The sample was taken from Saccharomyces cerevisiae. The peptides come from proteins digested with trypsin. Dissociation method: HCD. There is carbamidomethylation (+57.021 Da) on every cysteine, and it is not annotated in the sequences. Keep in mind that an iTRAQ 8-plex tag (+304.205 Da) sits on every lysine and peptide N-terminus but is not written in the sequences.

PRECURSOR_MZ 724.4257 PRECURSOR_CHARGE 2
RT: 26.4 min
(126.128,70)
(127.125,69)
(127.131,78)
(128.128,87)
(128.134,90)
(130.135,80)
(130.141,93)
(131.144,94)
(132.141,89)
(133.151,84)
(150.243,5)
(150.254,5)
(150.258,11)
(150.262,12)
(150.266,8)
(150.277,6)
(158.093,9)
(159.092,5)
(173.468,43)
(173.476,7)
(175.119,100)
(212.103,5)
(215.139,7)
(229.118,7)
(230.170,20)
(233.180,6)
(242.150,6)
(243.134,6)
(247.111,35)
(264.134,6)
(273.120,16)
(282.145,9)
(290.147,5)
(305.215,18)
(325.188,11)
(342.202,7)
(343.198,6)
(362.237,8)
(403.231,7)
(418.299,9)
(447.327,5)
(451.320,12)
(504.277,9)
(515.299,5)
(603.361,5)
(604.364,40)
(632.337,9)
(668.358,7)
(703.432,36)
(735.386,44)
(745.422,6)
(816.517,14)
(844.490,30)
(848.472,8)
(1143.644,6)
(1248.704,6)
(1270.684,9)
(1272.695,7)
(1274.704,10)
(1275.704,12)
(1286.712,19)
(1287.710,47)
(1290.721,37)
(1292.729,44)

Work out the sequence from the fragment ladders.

The neutral mass calculated from the precursor m/z 724.4257 and charge 2+ is 1446.837 Da.

y series, reading in from the C-terminus, initial value water plus a proton (19.018):
y1 175.119: +156.101 = R
y2 290.147: +115.028 = D
y3 403.231: +113.084 = L/I
y4 504.277: +101.046 = T
y5 632.337: +128.060 = Q
y6 745.422: +113.085 = L/I
y7 844.490: +99.068 = V
End of the y ladder to MH+: 603.35 = perhaps L/I + W, after taking off the terminal +304.21 (order unknown)

b ladder (N-terminus first), start = proton (1.007):
b1 362.237: +361.230 = G with the terminal +304.21
b3 604.364: +242.127 = perhaps E + L/I (order unknown)
b4 703.432: +99.068 = V
b5 816.517: +113.085 = L/I

Reading, N- to C-terminus: G[gap 242.127]VLQTLDR (unresolved stretches are given as masses). L stands for leucine or isoleucine, which have the same mass.

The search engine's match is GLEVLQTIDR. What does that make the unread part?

242.127: LE, 242.127 by calculation
Whole peptide: calculated 1446.835 Da, measured 1446.837.

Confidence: 99%
Peak assignments:
175.119: y(1)
290.147: y(2)
403.231: y(3)
504.277: y(4)
632.337: y(5)
745.422: y(6)
844.490: y(7)
362.237: b(1)
604.364: b(3)
703.432: b(4)
816.517: b(5)
158.093: y(1)-NH3
273.120: y(2)-NH3
447.327: a(2)
305.215: cleaved tag